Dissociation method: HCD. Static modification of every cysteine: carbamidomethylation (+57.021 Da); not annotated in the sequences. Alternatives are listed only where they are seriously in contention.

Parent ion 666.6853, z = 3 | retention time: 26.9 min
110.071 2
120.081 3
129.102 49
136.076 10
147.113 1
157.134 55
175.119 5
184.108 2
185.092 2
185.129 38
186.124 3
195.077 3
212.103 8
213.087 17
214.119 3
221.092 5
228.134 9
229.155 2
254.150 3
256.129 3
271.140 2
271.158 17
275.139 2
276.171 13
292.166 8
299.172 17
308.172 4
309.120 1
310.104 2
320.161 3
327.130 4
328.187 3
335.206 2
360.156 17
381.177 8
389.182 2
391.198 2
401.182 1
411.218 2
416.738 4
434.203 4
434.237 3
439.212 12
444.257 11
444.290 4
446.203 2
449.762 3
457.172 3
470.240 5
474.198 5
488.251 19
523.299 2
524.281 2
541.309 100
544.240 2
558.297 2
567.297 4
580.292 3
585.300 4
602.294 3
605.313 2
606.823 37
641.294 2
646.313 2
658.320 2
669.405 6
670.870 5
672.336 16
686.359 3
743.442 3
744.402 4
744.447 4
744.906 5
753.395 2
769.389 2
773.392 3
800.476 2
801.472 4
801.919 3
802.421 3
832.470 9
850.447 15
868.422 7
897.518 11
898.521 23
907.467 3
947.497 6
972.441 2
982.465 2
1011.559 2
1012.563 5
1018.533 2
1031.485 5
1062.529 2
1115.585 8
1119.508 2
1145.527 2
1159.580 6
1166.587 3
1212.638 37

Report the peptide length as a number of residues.
18 residues.

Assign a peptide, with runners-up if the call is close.
ALNPDFKPPADYKPPATR
P(correct): 99%

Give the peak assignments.
imm F (120.081); imm Y (136.076); a2 (157.134); y1 (175.119); NP-CO internal (184.108); PD-CO internal (185.092); b2 (185.129); NP internal (212.103); PD internal (213.087); y4-NH3++ (214.119); LN internal (228.134); y5++ (271.158); FK internal (276.171); YK internal (292.166); b3 (299.172); NPD internal (327.130); y6++ (335.206); PDF internal (360.156); PPAD internal (381.177); DFK internal (391.198); y7++ (416.738); y4 (444.257); NPDF internal (474.198); PDFK internal (488.251); y5-H2O (523.299); y5-NH3 (524.281); y5 (541.309); PPADY internal (544.240); y10++ (558.297); y15+++ (567.297); PDFKP internal (585.300); y16+++ (605.313); y11++ (606.823); b6-NH3 (641.294); b6 (658.320); y6 (669.405); y12++ (670.870); PPADYK internal (672.336); y13++ (744.402); y13++ isotope (744.906); b7-NH3 (769.389); y14++ (801.919); y14++ isotope (802.421); y7 (832.470); y15++ (850.447); y16++ (907.467); y8 (947.497); y9 (1018.533); y10 (1115.585); b11 (1166.587); y11 (1212.638)